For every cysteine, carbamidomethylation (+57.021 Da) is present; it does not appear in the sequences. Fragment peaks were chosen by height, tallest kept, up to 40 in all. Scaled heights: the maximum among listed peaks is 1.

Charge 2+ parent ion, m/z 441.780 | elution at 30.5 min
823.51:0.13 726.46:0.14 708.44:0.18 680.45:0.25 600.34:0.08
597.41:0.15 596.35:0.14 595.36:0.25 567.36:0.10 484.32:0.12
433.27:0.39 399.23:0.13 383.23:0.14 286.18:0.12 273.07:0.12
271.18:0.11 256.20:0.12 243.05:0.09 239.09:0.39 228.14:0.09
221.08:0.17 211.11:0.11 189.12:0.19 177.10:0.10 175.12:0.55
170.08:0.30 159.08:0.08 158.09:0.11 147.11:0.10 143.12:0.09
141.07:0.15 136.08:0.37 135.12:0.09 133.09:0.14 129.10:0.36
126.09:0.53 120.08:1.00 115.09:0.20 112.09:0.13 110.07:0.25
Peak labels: 175.12 -> y1 +R; 484.32 -> y4 +PVL; 597.41 -> y5 +L; 726.46 -> y6 +E; 399.23 -> b3 +REL; 595.36 -> b5 +PV; 708.44 -> b6 +L; 158.09 -> y1-NH3; 271.18 -> y2-NH3; 567.36 -> a5; 433.27 -> parent-NH3²⁺; 112.09 -> Imm-R-NH3
Rank 1: RELPVLR - 99%
Modified residues: none | Molecular formula: C39H71N13O10 | Calculated mass: 881.5447 Da | Intensity explained: 29% | Bond coverage: 5 of 6 | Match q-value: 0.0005 | Organism: Mus musculus | Neutral mass: 881.545 Da | Order not fixed by the main ion series: P4-V5

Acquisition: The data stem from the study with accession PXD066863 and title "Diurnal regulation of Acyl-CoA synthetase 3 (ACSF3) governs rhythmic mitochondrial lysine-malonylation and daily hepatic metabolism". The origin of the sample is Mus musculus. Liver extracts in 8 M urea with inhibitors, mixed with heavy SILAC reference, reduced, alkylated, LysC/trypsin digested, HLB desalted; anti-malonyl-lysine immunoaffinity enrichment; nanoLC C18 90-min gradient on Orbitrap Exploris 480. The sample: material: liver; genotype: Acsf3 knockdown (sh-Acsf3); time: 21 hour; extract: anti-malonyl-lysine antibody enrichment; spike-in: heavy SILAC liver reference mix. Digestion: trypsin. MS/MS on Orbitrap Exploris 480, fragmentation by HCD.